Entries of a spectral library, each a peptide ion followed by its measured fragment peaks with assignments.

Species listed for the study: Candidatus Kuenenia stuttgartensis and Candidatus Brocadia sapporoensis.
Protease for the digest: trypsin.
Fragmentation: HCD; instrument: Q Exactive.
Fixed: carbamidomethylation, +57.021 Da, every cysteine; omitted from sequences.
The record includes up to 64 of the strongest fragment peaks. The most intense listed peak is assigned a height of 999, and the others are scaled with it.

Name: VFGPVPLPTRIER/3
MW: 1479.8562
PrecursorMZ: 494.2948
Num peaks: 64
103.022 33
103.055 39
104.054 47
110.072 196
112.087 35 R-NH3 immonium
118.999 40
120.082 999 F immonium
127.087 84 int GP-CO
129.103 381
130.066 66
130.087 72
136.076 319
141.103 41
143.119 46
147.114 153
155.082 220 int GP
157.135 41
159.078 43
159.093 76
169.098 36
169.134 96 int PV-CO
173.093 47
173.130 102
175.088 40
175.120 250 y1
176.108 31
183.114 45
183.150 200 int PL-CO
185.166 37
186.125 62
187.073 34
187.145 91
191.119 40
192.103 32
197.130 57 int PV
201.125 92
205.099 36 int FG
207.114 43
211.145 75 int PL
215.140 68
219.150 274 a2
226.156 57
229.120 45
247.146 53 b2
279.173 34
280.174 45
294.183 43 int PVP
322.188 79
373.227 32
380.723 54
386.228 52 y6(2+)
491.297 328 y8(2+)
540.830 32 y9(2+)
550.302 153
589.358 56 b11(2+)
617.870 311 y11(2+)
663.383 54
691.405 95 y12(2+)
754.425 74 y6-NH3
760.438 73
773.463 46
964.558 65 y8-NH3
981.573 53
1060.604 39
Probability correct: 99%

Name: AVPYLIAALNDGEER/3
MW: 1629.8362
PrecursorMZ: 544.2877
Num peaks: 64
119.050 59
120.082 999
129.066 78
129.103 471
130.066 251
130.087 193
134.993 100
136.076 714 Y immonium
141.103 94
143.119 478 a2
144.081 59
147.113 258
157.134 79
158.093 102 y1-NH3
159.092 221
169.134 72
170.061 91
171.114 144 b2
173.129 260
175.088 77
175.120 324 y1
183.114 87
183.150 72
185.129 73
185.165 70
187.072 60
187.108 94
187.145 81
197.129 76
199.181 102
201.124 484
207.113 88
212.140 61
215.139 118
225.100 67
227.176 71
228.135 64
229.120 136
230.078 63
233.130 213
233.166 87
235.109 62
240.135 60
243.135 65
260.199 66
261.125 255
297.123 60
304.164 132 y2
360.202 120
374.209 299 int PYL
445.246 73
487.291 90
490.231 276 y4
516.290 60
558.334 81 int PYLIA
605.259 130 y5
612.289 93
629.373 69 int PYLIAA
702.278 121 y6-NH3
719.300 166 y6
759.359 58
903.423 68 y8
911.400 87
974.463 107 y9
Probability correct: 99%

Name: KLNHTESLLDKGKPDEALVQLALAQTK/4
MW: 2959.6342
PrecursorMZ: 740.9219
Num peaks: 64
213.088 170 int PD
214.156 87
228.135 185 int LN
230.115 81 int QT
248.162 284 y2
252.110 95 int NH
288.204 266
299.062 89
313.188 133 int QLA
342.131 153 int PDE
358.210 167 y3-H2O
359.193 187 y3-NH3
362.195 86 b6(2+)
376.221 195 y3
405.711 153 b7(2+)
409.246 106
413.167 182 int PDEA
427.760 205 y8-H2O(2+)
447.258 579 y4
453.247 128 b8-H2O(2+)
462.253 209 b8(2+)
480.287 80
493.291 137 b4
518.795 114 b9(2+)
526.248 105
560.343 533 y5
576.315 113 b10(2+)
578.292 123
617.000 79
626.336 186 b17(3+)
631.381 999 y6
648.312 83
649.334 166
654.695 209
664.027 105 b18(3+)
664.371 102
664.694 88
723.384 113 b6
732.919 93 b13(2+)
744.465 735 y7
763.332 88
810.419 144 b7
819.434 112
838.957 108 b15(2+)
839.461 142 b15(2+) M+1
841.405 110
854.513 113 y8-H2O
855.500 500 y8-NH3
872.524 534 y8
905.488 82 b8-H2O
923.499 240 b8
929.992 85 b17-H2O(2+)
930.490 109 b17-NH3(2+)
938.996 259 b17(2+)
954.489 216
971.595 253 y9
986.533 82 b18-H2O(2+)
995.537 345 b18(2+)
1036.578 187 b9
1045.078 173 b19(2+)
1053.572 90
1067.581 127
1109.103 90 b20(2+)
1151.612 191 b10
Probability correct: 99%